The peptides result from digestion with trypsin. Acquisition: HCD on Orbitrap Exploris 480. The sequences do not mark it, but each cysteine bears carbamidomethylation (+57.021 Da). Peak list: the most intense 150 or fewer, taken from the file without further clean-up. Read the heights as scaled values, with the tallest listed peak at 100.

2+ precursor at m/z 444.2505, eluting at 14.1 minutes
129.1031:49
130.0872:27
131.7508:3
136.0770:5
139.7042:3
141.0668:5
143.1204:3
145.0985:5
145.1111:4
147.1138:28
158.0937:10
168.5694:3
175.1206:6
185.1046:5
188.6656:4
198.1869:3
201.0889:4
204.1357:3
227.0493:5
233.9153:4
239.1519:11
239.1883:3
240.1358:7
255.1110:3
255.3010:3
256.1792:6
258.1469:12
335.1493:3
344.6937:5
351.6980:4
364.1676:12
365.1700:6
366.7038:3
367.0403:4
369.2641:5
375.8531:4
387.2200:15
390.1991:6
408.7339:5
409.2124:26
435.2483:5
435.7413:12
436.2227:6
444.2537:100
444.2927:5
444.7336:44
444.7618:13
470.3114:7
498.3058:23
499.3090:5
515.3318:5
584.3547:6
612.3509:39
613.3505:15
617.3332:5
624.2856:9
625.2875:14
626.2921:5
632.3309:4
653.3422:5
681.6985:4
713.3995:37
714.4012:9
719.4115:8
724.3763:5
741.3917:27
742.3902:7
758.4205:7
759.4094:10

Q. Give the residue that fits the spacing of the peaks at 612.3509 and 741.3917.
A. A residue mass of 129.0426, that of glutamate (E), matches the observed gap of 129.0408.

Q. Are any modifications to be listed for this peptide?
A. No, nothing to report.

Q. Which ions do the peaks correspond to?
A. 444.25 prec++ | 129.10 y1-H2O | 612.35 b5 | 713.40 a6 | 147.11 y1 | 741.39 b6 | 130.09 y1-NH3 | 498.31 b4 | 613.35 b5 13C | 435.74 prec-NH3++ | 258.15 y2-H2O | 239.15 b2-NH3 | 714.40 a6 13C | 742.39 b6 13C | 470.31 a4 | 390.20 y3 | 584.35 a5 | 256.18 b2 | 435.25 prec-H2O++ | 724.38 b6-NH3 | 499.31 b4 13C | 369.26 b3 | 632.33 y5

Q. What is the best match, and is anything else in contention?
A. VRLENEK (prob. 85%)

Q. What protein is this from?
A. Cyclin-dependent kinase 12 (LOC113492083, A0A7E5VA88), residues 531 to 537.

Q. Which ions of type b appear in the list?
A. b2, b3, b4, b5 and b6.

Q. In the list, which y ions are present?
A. y1, y3 and y5.

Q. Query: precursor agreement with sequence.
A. Error -0.9 ppm vs. calculated m/z 444.2509.